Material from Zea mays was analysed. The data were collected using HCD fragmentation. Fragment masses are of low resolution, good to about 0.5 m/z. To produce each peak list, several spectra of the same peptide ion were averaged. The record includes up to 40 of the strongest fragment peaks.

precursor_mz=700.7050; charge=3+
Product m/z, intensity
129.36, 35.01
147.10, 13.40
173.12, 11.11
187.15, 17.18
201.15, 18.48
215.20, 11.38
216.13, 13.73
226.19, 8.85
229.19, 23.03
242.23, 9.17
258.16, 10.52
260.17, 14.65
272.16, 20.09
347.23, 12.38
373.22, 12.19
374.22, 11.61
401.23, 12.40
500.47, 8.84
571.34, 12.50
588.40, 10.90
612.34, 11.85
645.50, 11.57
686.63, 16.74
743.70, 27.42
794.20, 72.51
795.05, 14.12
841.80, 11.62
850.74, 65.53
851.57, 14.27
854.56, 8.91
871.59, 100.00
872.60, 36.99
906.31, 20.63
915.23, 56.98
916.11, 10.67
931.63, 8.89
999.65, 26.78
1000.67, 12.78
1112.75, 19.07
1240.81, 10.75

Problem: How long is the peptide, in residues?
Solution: The peptide has 19 residues.

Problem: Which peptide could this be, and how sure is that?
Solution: GDVELTNMQLKPEALNSLK
Assignment confidence: 99%

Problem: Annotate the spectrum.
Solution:
y1	147.10
b2	173.12
b4(2+)	201.15
y2-H2O	242.23
y2	260.17
b3	272.16
y3	347.23
a4	373.22
b4	401.23
y9(2+)	500.47
y6	645.50
y12(2+)	686.63
y13(2+)	743.70
y14(2+)	794.20
y15(2+)	850.74
y8-NH3	854.56
y8	871.59
y8 13C	872.60
y16(2+)	915.23
y9	999.65
y9 13C	1000.67
y10	1112.75
y11	1240.81

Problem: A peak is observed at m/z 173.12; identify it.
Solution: Ion: b2. m/z: 173.12. Corresponds to the first 2 residues (GD), charge 1+.

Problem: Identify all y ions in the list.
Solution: y1, y2, y3, y6, y8, y9, y10, y11, y12, y13, y14, y15 and y16.

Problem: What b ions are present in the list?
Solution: b2, b3 and b4.